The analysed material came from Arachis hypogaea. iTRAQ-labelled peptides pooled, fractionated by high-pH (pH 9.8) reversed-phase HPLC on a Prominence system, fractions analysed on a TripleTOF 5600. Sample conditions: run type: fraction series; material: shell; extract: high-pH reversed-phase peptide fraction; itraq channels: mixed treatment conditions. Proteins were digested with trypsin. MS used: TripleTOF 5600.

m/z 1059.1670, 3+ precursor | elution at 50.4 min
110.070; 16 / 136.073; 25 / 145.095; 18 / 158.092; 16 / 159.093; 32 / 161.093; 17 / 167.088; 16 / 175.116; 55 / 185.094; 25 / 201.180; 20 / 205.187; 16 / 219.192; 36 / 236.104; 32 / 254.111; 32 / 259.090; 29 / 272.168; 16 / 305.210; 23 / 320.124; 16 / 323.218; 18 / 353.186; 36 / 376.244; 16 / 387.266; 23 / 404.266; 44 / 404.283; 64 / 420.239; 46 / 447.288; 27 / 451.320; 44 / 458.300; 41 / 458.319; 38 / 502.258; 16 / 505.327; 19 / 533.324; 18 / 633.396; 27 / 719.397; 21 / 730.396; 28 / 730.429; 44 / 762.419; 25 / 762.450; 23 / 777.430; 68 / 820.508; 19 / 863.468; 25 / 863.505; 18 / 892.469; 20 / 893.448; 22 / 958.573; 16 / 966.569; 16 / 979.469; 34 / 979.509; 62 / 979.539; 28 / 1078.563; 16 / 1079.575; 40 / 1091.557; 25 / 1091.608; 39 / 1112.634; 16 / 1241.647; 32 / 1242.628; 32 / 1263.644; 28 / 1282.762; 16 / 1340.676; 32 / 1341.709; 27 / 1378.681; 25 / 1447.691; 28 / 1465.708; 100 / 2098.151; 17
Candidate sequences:
1. [iTRAQ8plex]-VTQETLDGDDSPSSVVYVSDGFDAVLR, 99%
Modifications: an iTRAQ 8-plex tag on the N-terminus
Formula: C130[13C]7H215N34[15N]O51
Mass error: -22.6 ppm
Intensity explained: 42%
Cleavages seen: 18 of 26
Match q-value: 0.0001
Order taken from the database: L6-D7, G8-D9, P12-V15, G21-D23, V25-L26
Interpreted peaks:
1465.708  b11
777.430  y7
404.283  b1
175.116  y1
458.300  y4
1091.608  b7
979.469  y9
1340.676  y12
1241.647  y11
1447.691  b11-H2O
1263.644  b9
633.396  b3
1378.681  b10
762.419  b4
136.073  Imm-Y
863.468  b5
387.266  y3
892.469  y8
505.327  b2
958.573  b6-H2O
158.092  y1-NH3
320.124  int. DGF
1078.563  y10